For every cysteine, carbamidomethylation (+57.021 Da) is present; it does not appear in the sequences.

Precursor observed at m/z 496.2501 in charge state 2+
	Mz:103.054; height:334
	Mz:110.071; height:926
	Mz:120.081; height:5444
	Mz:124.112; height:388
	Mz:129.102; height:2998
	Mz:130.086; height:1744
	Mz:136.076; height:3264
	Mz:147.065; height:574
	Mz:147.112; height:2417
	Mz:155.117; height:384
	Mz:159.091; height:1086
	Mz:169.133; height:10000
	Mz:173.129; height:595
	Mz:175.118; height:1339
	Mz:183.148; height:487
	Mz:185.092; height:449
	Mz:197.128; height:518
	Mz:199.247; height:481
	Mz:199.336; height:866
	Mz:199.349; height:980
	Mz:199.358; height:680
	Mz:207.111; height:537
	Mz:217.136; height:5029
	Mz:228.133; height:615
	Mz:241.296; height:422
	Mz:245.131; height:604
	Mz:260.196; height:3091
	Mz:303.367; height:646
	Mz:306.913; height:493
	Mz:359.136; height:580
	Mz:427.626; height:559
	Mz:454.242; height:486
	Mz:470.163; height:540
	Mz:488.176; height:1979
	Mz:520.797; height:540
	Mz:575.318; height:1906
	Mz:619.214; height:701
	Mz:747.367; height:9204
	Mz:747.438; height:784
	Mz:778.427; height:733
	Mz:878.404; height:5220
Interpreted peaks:
* 147.112 = y1
* 260.196 = y2
* 575.318 = y4
* 747.367 = y6
* 878.404 = y7
* 245.131 = b2
* 129.102 = y1-H2O
* 130.086 = y1-NH3
* 217.136 = a2
* 359.136 = internal-GDW
* 488.176 = internal-GDWE
* 159.091 = immonium W
Match: LMGDWEIK
Est. probability: 0.99
Modified residues: none
Monoisotopic mass: 990.4845 Da
Observed mass: 990.486 Da
Order not fixed by the main ion series: G3-D4, W5-E6

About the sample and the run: The sample was prepared from Schistosoma mansoni. The sample: material: esophageal fragment of adult worm; time: adult, 45 days after mouse infection. The peptides come from proteins digested with trypsin. Spectra were acquired on Q Exactive HF.